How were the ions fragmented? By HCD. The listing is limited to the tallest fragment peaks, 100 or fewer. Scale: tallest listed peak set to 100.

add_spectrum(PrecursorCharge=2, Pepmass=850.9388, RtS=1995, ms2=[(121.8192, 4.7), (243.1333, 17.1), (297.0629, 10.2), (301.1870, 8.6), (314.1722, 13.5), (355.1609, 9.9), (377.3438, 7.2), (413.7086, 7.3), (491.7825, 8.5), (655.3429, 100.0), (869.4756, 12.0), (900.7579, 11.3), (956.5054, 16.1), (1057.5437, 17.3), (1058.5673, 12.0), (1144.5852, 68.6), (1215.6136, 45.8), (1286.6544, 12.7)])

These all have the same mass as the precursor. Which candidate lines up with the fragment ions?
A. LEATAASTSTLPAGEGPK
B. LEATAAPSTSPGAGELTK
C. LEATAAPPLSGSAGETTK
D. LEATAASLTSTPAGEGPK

The answer is LEATAASTSTLPAGEGPK, option A.

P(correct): 0.99
Annotated peaks: b2 = 243.1333, y3 = 301.1870, b3 = 314.1722, int. PAGE = 355.1609, y7 = 655.3429, y9 = 869.4756, y10 = 956.5054, y11 = 1057.5437, y12 = 1144.5852, y13 = 1215.6136, y14 = 1286.6544